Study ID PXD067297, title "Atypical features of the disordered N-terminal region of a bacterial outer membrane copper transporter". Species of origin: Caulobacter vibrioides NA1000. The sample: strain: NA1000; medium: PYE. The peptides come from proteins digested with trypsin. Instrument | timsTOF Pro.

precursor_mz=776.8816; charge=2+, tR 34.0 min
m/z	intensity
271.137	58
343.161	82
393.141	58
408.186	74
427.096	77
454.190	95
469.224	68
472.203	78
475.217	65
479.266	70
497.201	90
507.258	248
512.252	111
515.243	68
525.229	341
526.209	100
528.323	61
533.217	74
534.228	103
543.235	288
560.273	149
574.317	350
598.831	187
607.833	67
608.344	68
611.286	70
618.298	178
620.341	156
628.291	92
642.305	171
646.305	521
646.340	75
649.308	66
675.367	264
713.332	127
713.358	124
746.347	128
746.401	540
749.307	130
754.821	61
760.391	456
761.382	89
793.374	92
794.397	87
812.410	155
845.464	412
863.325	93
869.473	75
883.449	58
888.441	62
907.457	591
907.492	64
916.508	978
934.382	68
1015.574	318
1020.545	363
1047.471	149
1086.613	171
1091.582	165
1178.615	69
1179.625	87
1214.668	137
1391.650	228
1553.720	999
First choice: TSADSALFLSNGDVR
Match probability: 0.90
PTMs: none
Formula: C65H105N19O25
Precursor error: -2.7 ppm
Backbone bonds with an ion: 6 of 14
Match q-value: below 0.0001
Assignments:
y5	560.273
y7	760.391
y8	907.457
y9	1020.545
y10	1091.582
y11	1178.615
b6	533.217
b7	646.305
b8	793.374
b7-18	628.291
b9-18	888.441
y11 iso1	1179.625